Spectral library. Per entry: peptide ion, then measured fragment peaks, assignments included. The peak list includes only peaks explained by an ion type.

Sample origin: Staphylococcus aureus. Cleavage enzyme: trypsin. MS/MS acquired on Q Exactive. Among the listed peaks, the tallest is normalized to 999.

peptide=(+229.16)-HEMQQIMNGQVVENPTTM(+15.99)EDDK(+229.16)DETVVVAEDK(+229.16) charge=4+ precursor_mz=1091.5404
-----
> 101.071=73 [Q immonium]
> 104.053=44 [M immonium]
> 171.149=42 [internal VV-CO]
> 172.072=44 [internal NG]
> 186.087=44 [internal GQ]
> 199.144=49 [internal VV]
> 230.170=235 [whole tag]
> 246.091=39 [internal MN]
> 285.155=35 [internal GQV]
> 300.130=89 [internal NGQ]
> 303.112=59 [internal MNG]
> 343.161=24 [internal VEN]
> 359.175=19 [internal IMN]
> 367.230=74 [b1]
> 376.276=406 [y1]
> 399.199=27 [internal NGQV]
> 431.171=60 [internal MNGQ]
> 491.303=145 [y2]
> 496.271=89 [b2]
> 620.345=182 [y3]
> 627.312=113 [b3]
> 691.383=345 [y4]
> 704.837=42 [b10-H2O++]
> 755.373=59 [b4]
> 790.451=241 [y5]
> 855.435=113 [a5]
> 866.406=39 [b5-NH3]
> 883.429=999 [b5]
> 889.519=154 [y6]
> 968.519=137 [a6]
> 979.493=39 [b6-NH3]
> 988.590=49 [y7]
> 996.513=757 [b6]
> 1089.636=42 [y8]
> 1127.554=266 [b7]
> 1218.680=45 [y9]
> 1224.573=21 [b8-NH3]
> 1241.596=183 [b8]
> 1298.621=314 [b9]
> 1333.698=26 [y10]
> 1398.685=27 [a10]
> 1409.650=164 [b10-NH3]
> 1419.703=28 [y21++]
> 1426.676=281 [b10]
> 1497.745=25 [a11]
> 1507.738=45 [b11-H2O]
> 1525.747=193 [b11]
> 1624.809=43 [b12]
> 1690.962=163 [y11]
> 1753.853=22 [b13]
> 1805.995=81 [y12]
> 1867.890=25 [b14]
> 1921.021=29 [y13]
> 2050.061=38 [y14]
> 2133.093=25 [y15-CH4SO]
> 2197.090=27 [y15]
> 2234.151=35 [y16-CH4SO]
> 2335.188=26 [y17-CH4SO]
> 2399.195=27 [y17]
> 2432.246=180 [y18-CH4SO]
> 2478.240=30 [y18-H2O]
> 2496.244=124 [y18]
> 2546.287=75 [y19-CH4SO]
> 2593.259=20 [y19-NH3]
> 2610.286=40 [y19]
> 2722.317=37 [y20-NH3]
> 2739.331=40 [y20]
> 2774.403=53 [y21-CH4SO]
-----
Assignment confidence: firm, 99%

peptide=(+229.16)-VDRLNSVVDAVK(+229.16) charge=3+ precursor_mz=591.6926
-----
> 159.077=17 [internal DA-CO]
> 187.071=18 [internal DA]
> 187.108=28 [internal SV]
> 215.103=29 [internal VD]
> 230.170=288 [whole tag]
> 286.140=33 [internal VDA]
> 301.244=28 [a1]
> 329.238=40 [b1]
> 348.715=16 [b4-NH3++]
> 376.276=419 [y1]
> 405.737=29 [b5-NH3++]
> 475.344=222 [y2]
> 546.381=621 [y3]
> 583.340=93 [b3-NH3]
> 600.367=99 [b3]
> 641.357=13 [b10-NH3++]
> 643.396=13 [y4-H2O]
> 661.408=412 [y4]
> 696.424=90 [b4-NH3]
> 760.477=271 [y5]
> 827.494=67 [b5]
> 859.547=44 [y6]
> 886.531=212 [a6]
> 896.516=39 [b6-H2O]
> 897.498=150 [b6-NH3]
> 914.526=190 [b6]
> 946.577=34 [y7]
> 985.600=296 [a7]
> 995.585=23 [b7-H2O]
> 996.569=54 [b7-NH3]
> 1013.595=198 [b7]
> 1060.619=27 [y8]
> 1084.667=86 [a8]
> 1112.662=141 [b8]
> 1155.703=61 [y9-H2O]
> 1173.694=24 [y9]
> 1209.676=21 [b9-H2O]
> 1210.661=23 [b9-NH3]
> 1227.689=999 [b9]
> 1270.730=24 [a10]
> 1281.696=15 [b10-NH3]
> 1298.727=274 [b10]
> 1329.806=106 [y10]
> 1369.798=93 [a11]
> 1397.795=130 [b11]
> 1444.830=31 [y11]
-----
Assignment confidence: firm, 99%

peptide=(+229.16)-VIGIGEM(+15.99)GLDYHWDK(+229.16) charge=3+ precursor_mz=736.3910
-----
> 102.055=53 [E immonium]
> 110.072=818 [H immonium]
> 136.076=257 [Y immonium]
> 143.118=40 [internal IG-CO]
> 159.092=38 [W immonium]
> 171.113=42 [internal IG]
> 187.071=38 [internal GE]
> 230.170=471 [whole tag]
> 273.134=72 [internal YH-CO]
> 286.140=24 [internal GLD]
> 296.150=52 [internal HW-CO]
> 301.129=163 [internal YH]
> 301.244=125 [a1]
> 316.095=34 [internal GEM(+15.99)-H2O]
> 324.145=58 [internal HW]
> 329.239=246 [b1]
> 334.107=37 [internal GEM(+15.99)]
> 376.276=571 [y1]
> 414.327=49 [a2]
> 416.155=27 [internal DYH]
> 433.175=29 [internal M(+15.99)GLD]
> 439.173=21 [internal HWD]
> 442.323=166 [b2]
> 491.303=502 [y2]
> 499.344=203 [b3]
> 546.770=29 [y6++]
> 584.433=92 [a4]
> 602.236=22 [internal DYHW]
> 612.428=307 [b4]
> 631.822=26 [y8++]
> 669.449=152 [b5]
> 677.382=999 [y3]
> 765.895=24 [b12++]
> 770.496=80 [a6]
> 798.492=331 [b6]
> 814.441=609 [y4]
> 881.529=62 [b7-CH4SO]
> 938.551=116 [b8-CH4SO]
> 945.530=34 [b7]
> 977.504=215 [y5]
> 1002.548=92 [b8]
> 1051.636=59 [b9-CH4SO]
> 1092.531=109 [y6]
> 1166.662=421 [b10-CH4SO]
> 1230.661=133 [b10]
> 1262.633=30 [y8]
> 1329.726=142 [b11-CH4SO]
> 1345.674=25 [y9-CH4SO]
> 1365.724=23 [a11]
> 1393.725=57 [b11]
> 1466.784=65 [b12-CH4SO]
> 1531.737=61 [y11-CH4SO]
> 1701.846=41 [y13-CH4SO]
> 1767.890=40 [b14-CH4SO]
> 1814.928=43 [y14-CH4SO]
-----
Assignment confidence: firm, 99%

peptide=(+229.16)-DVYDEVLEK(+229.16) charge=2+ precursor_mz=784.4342
-----
> 102.055=87 [E immonium]
> 136.075=163 [Y immonium]
> 230.170=999 [whole tag]
> 345.197=500 [b1]
> 376.275=649 [y1]
> 416.270=146 [a2]
> 444.265=282 [b2]
> 487.308=49 [y2-H2O]
> 505.318=206 [y2]
> 579.332=37 [a3]
> 607.329=84 [b3]
> 618.400=169 [y3]
> 717.471=97 [y4]
> 722.355=389 [b4]
> 823.403=57 [a5]
> 828.497=41 [y5-H2O]
> 846.513=165 [y5]
> 851.397=268 [b5]
> 922.471=50 [a6]
> 950.467=195 [b6]
> 961.543=87 [y6]
> 1063.548=84 [b7]
> 1124.600=59 [y7]
> 1192.589=65 [b8]
> 1223.669=53 [y8]
-----
Assignment confidence: firm, 99%

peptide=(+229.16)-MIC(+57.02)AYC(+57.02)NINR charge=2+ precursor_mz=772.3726
-----
> 112.087=60 [R-NH3 immonium]
> 133.043=88 [C(cam) immonium]
> 136.076=199 [Y immonium]
> 158.092=63 [y1-NH3]
> 175.119=344 [y1]
> 230.170=999 [whole tag]
> 272.135=116 [y2-NH3]
> 289.161=65 [y2]
> 333.215=218 [a1]
> 345.159=35 [internal IC(+57.02)A]
> 361.210=436 [b1]
> 385.219=23 [y3-NH3]
> 388.165=32 [internal C(+57.02)NI]
> 395.138=33 [internal C(+57.02)AY]
> 402.245=40 [y3]
> 438.143=27 [internal YC(+57.02)N]
> 446.299=65 [a2]
> 474.294=185 [b2]
> 499.262=54 [y4-NH3]
> 516.289=53 [y4]
> 551.225=748 [internal YC(+57.02)NI]
> 606.329=45 [a3]
> 634.324=187 [b3]
> 659.296=27 [y5-NH3]
> 676.319=61 [y5]
> 677.367=34 [a4]
> 705.361=376 [b4]
> 763.858=93 [precursor-NH3++]
> 839.381=79 [y6]
> 840.430=64 [a5]
> 868.424=269 [b5]
> 910.418=126 [y7]
> 1000.459=49 [a6]
> 1028.454=114 [b6]
> 1053.425=28 [y8-NH3]
> 1070.450=312 [y8]
> 1114.505=39 [a7]
> 1142.498=226 [b7]
> 1166.507=24 [y9-NH3]
> 1183.534=347 [y9]
> 1255.577=44 [b8]
-----
Assignment confidence: firm, 99%